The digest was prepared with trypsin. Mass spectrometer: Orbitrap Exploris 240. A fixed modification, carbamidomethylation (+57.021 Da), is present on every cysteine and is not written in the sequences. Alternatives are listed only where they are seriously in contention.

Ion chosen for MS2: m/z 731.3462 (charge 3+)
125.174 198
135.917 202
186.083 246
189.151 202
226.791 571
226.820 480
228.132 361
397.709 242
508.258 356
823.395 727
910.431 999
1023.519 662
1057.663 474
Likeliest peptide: LNIGEHTQEM(+15.99)ISSDLGFER - very likely
Mods: oxidation on M10 | Chemical formula: C92H146N26O34S | Precursor error: -2.2 ppm | Backbone bonds with an ion: 5 of 18 | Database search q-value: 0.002 | Precursor neutral mass: 2191.017 Da | Order taken from the database: L1-N2, I3-M10, S13-L15, G16-R19
Fragment annotation:
910.43,y8+
823.40,y7+
1023.52,y9+
228.13,b2+
508.26,y4+